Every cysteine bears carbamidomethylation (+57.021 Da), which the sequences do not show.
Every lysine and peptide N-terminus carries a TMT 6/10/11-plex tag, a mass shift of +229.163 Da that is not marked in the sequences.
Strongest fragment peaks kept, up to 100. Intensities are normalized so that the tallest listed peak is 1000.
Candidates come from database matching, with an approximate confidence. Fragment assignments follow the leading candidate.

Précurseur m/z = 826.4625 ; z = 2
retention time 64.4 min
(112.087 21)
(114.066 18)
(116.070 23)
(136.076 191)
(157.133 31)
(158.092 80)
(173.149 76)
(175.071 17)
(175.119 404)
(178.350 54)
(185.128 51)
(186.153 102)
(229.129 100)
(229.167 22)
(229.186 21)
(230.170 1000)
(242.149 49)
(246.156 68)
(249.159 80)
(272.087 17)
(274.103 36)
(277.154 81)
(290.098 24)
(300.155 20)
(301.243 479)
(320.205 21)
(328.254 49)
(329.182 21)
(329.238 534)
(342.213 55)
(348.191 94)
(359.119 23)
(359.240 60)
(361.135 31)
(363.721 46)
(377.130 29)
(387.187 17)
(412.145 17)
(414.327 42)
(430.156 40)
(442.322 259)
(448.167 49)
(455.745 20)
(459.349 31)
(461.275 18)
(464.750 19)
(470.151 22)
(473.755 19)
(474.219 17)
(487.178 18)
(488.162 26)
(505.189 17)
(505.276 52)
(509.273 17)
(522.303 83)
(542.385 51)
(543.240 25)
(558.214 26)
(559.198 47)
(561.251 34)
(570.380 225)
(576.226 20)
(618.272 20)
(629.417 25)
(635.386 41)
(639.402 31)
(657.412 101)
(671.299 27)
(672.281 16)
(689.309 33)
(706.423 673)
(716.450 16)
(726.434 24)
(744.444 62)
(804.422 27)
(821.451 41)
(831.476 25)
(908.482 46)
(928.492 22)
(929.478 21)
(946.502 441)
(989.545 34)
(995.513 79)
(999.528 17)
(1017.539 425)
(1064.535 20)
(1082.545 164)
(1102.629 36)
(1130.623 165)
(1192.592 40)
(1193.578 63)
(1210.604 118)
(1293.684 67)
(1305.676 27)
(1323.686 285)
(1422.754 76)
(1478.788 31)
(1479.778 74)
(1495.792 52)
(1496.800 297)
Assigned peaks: 230.17 = intact tag; 706.42 = y6; 329.24 = b1; 301.24 = a1; 946.50 = b7; 1017.54 = b8; 175.12 = y1; 1323.69 = y12; 442.32 = b2; 570.38 = b3; 136.08 = immonium Y; 1130.62 = b9; 1082.55 = y10; 1210.60 = y11; 657.41 = b4; 229.13 = y2-NH3; 348.19 = int(AIY); 522.30 = y4; 277.15 = int(IY); 158.09 = y1-NH3; 249.16 = int(IY-CO); 995.51 = y9; 246.16 = y2; 1293.68 = b10; 1193.58 = y11-NH3; 744.44 = b5; 359.24 = y3; 342.21 = y3-NH3; 505.28 = y4-NH3; 542.39 = a3; 185.13 = int(AI); 242.15 = int(LQ); 908.48 = y8; 414.33 = a2; 821.45 = y7; 635.39 = y5; 1192.59 = y11-H2O; 274.10 = int(SDA); 1102.63 = a9; 989.55 = a8; 157.13 = int(AI-CO); 361.14 = int(SSDA); 639.40 = b4-H2O; 377.13 = int(SSSD); 804.42 = y7-NH3; 1305.68 = y12-H2O; 831.48 = b6; 629.42 = a4; 726.43 = b5-H2O; 290.10 = int(SSD); 928.49 = b7-H2O; 112.09 = immonium R-NH3; 329.18 = int(LQS); 929.48 = b7-NH3; 300.16 = int(DAI); 1064.54 = y10-H2O; 461.28 = int(AIYL); 387.19 = int(SDAI); 175.07 = int(SS); 272.09 = int(SSD-H2O); 999.53 = b8-H2O; 716.45 = a5
Possible identities:
1) VLQSSSDAIYLAR (prob. 0.99)
Calculated mass: 1650.9144 Da; Mass error: -2.4 ppm; Protein: 3-ketoacyl-CoA thiolase, mitochondrial (ACAA2, P42765); Residues: 59-71; Protein's organism: Homo sapiens; Observed mass: 1650.910 Da; Cleavage: one end was not made by the enzyme

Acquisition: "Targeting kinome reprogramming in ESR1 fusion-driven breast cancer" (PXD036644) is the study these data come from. Species in the dataset: Homo sapiens and Mus musculus. Protein cleavage by trypsin. Instrument = LTQ Orbitrap; fragmentation = HCD.